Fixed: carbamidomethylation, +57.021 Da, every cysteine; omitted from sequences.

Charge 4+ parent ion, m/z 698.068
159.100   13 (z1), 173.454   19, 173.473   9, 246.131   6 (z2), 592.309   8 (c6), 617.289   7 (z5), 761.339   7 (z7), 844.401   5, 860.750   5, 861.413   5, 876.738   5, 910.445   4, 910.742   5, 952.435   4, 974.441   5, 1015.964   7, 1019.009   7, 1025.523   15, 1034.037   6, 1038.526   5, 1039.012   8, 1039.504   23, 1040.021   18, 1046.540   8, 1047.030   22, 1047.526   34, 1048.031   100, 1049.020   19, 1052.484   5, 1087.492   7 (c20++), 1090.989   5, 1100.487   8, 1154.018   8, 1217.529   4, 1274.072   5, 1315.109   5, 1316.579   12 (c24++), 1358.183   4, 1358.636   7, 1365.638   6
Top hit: AATPFSDSWYHPAYPPSHSGAWNSR, probability 60%; or other, probability 40%
Neutral mass: 2788.243 Da

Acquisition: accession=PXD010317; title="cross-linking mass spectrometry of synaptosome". Organism: Mus musculus. The sample: run type: fraction series; strain: C57BL/6; material: hippocampus; extract: synaptosome fraction; treatment: DSSO cross-linking; fraction: SCX fraction 18. The peptides result from digestion with trypsin. Setup: LTQ Orbitrap Elite, ETD.